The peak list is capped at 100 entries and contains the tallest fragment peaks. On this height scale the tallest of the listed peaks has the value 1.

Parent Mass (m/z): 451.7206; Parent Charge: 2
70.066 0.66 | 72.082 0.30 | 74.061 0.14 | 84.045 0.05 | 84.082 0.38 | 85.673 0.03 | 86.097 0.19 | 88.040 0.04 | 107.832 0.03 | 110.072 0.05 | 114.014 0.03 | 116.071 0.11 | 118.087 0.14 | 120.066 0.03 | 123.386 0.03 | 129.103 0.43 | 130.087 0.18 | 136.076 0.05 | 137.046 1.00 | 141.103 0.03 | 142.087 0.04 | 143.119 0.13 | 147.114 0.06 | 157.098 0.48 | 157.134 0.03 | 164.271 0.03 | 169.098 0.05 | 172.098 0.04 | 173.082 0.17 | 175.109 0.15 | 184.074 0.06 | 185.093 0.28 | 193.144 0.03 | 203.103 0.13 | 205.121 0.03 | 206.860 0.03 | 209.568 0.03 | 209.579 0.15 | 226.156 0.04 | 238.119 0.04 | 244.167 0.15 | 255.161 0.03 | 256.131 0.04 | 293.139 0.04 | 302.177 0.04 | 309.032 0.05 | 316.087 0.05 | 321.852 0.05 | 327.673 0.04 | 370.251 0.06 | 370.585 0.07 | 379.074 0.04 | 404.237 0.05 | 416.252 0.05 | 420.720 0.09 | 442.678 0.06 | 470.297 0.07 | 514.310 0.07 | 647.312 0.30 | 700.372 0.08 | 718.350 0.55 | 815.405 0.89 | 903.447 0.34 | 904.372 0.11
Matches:
* SPAGDRNSV	secure
Elemental formula: C35H59N13O15
Calculated mass: 901.4254 Da
Precursor mass error: +1.4 ppm
Cleavages seen: 5 of 8
Protein match: Caskin-2 (CASKIN2, Q8WXE0)
Location: 396-404
Measured neutral mass: 901.427 Da
Stretches of unproven order: G4-N7
Interpreted peaks:
* 70.066 = imm P
* 72.082 = imm V
* 88.040 = imm D
* 118.087 = y1
* 141.103 = int PA-28
* 157.098 = a2
* 169.098 = int PA
* 185.093 = b2
* 205.121 = y2
* 238.119 = b3-18
* 256.131 = b3
* 647.312 = y6
* 718.350 = y7
* 815.405 = y8

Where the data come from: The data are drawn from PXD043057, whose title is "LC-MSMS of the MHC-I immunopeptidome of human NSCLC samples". Sampled organism(s): Homo sapiens. Conditions of this sample: material: lung tumor tissue; clinical group: non-small cell lung carcinoma; extract: MHC class I immunoprecipitation (W6/32), eluted peptides. Proteolytic digestion was not part of the sample preparation. Acquisition was done on orbitrap.